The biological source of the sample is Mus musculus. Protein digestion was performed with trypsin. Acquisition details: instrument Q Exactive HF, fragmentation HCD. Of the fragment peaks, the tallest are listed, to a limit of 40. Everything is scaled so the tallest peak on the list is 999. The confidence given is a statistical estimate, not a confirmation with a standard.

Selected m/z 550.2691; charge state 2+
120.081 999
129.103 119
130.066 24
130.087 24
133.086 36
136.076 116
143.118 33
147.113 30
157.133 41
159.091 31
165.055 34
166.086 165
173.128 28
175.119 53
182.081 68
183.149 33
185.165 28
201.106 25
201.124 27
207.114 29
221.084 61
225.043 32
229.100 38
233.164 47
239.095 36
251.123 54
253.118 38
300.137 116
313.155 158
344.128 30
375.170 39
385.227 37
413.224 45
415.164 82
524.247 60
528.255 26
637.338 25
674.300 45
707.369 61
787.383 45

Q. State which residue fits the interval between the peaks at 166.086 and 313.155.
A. Difference 147.069, in line with phenylalanine (F) (residue mass 147.068).

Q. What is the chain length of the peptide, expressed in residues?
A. The peptide is 9 residues long.

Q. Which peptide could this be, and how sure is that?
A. MKDPMAIFF
Confidence: very strong

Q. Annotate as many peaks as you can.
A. 120.081 is immonium F | 166.086 is y1 | 313.155 is y2 | 300.137 is int(PMA) | 415.164 is int(DPMA) | 674.300 is b6 | 787.383 is b7 | 413.224 is int(PMAI) | 375.170 is b3 | 229.100 is int(PM) | 344.128 is int(DPM) | 201.106 is int(PM-CO)

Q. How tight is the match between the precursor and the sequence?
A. The computed m/z is 550.2694; the error is therefore -0.5 ppm.

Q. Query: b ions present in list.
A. b3, b6 and b7.